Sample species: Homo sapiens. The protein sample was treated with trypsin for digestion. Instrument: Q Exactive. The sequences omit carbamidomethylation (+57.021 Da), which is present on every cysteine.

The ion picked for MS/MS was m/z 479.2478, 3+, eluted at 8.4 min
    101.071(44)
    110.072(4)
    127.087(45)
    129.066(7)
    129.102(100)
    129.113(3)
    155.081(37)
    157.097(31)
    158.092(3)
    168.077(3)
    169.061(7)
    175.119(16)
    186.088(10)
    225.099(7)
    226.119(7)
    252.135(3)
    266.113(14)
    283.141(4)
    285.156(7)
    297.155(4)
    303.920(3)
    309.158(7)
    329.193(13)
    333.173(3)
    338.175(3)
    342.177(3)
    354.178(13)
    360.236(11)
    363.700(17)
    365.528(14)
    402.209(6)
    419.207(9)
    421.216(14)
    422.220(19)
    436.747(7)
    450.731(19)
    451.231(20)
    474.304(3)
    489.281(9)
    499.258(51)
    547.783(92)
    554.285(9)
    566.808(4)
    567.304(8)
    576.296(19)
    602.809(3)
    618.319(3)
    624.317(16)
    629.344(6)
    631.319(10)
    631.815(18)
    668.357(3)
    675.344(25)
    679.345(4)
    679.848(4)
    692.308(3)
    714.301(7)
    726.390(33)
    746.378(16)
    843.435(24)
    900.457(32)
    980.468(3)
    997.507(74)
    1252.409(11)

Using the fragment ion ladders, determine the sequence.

The uncharged mass of the precursor at m/z 479.2478 (3+) is 1434.722 Da.

y fragments, read from the C-terminus, starting with one water and one proton (19.018):
y1 175.119: +156.101 = R
y3 360.236: +185.117 = possibly G + K
y4 489.281: +129.045 = E
y5 618.319: +129.038 = E
y6 675.344: +57.025 = G
y7 746.378: +71.034 = A
y8 843.435: +97.057 = P
y9 900.457: +57.022 = G
y10 997.507: +97.050 = P
Interval from the last y ion to the full peptide (MH+): 438.22 = a gap, left open

b series, N-terminal end first, starting from the mass of a proton (1.007):
b? 157.097: +156.090 = possibly R, or G + V
b? 285.156: +128.059 = Q
b? 342.177: +57.021 = G

Between the cleavages of b 342.177 and y 997.507, by the precursor mass: 97.05 = P

What the steps support is {156.090}QGPPGPAGEE{185.117}R; they leave the rest open.

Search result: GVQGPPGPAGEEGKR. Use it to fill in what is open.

The gap of 156.090 is GV, calculated 156.090.
The gap of 185.117 is GK, calculated 185.116.
Calculated mass 1434.722 Da; observed 1434.722 Da.

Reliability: 0.99
Fragment annotation:
m/z 175.119: y1
m/z 360.236: y3
m/z 489.281: y4
m/z 618.319: y5
m/z 675.344: y6
m/z 338.175: y6++
m/z 746.378: y7
m/z 843.435: y8
m/z 422.220: y8++
m/z 900.457: y9
m/z 450.731: y9++
m/z 997.507: y10
m/z 499.258: y10++
m/z 547.783: y11++
m/z 576.296: y12++
m/z 157.097: b2
m/z 285.156: b3
m/z 342.177: b4
m/z 631.319: b14++
m/z 158.092: y1-NH3
m/z 631.815: y13-NH3++
m/z 421.216: b5-H2O
m/z 129.102: a2
m/z 127.087: internal GP-CO
m/z 129.066: internal AG
m/z 155.081: internal GP
m/z 186.088: internal QG
m/z 226.119: internal GPA
m/z 252.135: internal GPP
m/z 283.141: internal QGP
m/z 309.158: internal GPPG
m/z 101.071: immonium Q
m/z 129.113: immonium R
m/z 451.231: y9++ iso1